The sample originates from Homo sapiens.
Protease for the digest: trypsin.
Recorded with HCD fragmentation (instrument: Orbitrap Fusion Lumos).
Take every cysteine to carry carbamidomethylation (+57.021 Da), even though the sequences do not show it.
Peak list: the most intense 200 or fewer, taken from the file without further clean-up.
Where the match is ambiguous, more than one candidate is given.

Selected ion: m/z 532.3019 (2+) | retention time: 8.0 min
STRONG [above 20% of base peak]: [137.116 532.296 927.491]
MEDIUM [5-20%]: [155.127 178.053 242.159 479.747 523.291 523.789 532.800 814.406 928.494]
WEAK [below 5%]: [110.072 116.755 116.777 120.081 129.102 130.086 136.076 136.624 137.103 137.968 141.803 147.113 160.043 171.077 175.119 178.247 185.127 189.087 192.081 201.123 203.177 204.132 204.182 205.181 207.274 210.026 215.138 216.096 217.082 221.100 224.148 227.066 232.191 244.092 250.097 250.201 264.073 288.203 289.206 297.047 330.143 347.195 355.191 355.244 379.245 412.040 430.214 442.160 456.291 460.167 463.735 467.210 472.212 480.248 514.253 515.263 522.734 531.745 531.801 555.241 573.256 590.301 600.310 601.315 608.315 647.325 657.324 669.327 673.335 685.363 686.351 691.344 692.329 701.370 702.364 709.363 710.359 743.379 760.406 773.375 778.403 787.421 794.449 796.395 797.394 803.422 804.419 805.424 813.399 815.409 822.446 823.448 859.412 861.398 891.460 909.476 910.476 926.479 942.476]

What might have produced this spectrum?
  K[+8.0142]LENDTISK[+8.0142] [confident, 99%]

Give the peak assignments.
137.12 y1-H2O
155.13 y1
189.09 int. DT-CO
201.12 int. IS
215.14 int. TI
216.10 int. EN-CO
217.08 int. DT
224.15 y2-H2O
232.19 b2-H2O
242.16 y2
244.09 int. EN
250.20 b2
355.24 y3
379.25 b3
456.29 y4
460.17 int. ENDT
590.30 b5-H2O
608.32 b5
685.36 y6
692.33 b6-NH3
709.36 b6
794.45 a7
796.40 y7-H2O
797.39 y7-H2O isotope
814.41 y7
815.41 y7 isotope
822.45 b7
823.45 b7 isotope
891.46 b8-H2O
909.48 b8
910.48 b8 isotope
927.49 y8
928.49 y8 isotope

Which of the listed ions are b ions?
b2, b3, b5, b6, b7 and b8.

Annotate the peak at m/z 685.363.
The peak at m/z 685.363 comes from y6, that is, the last 6 residues (NDTISK), charge 1+.

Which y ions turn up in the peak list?
y1, y2, y3, y4, y6, y7 and y8.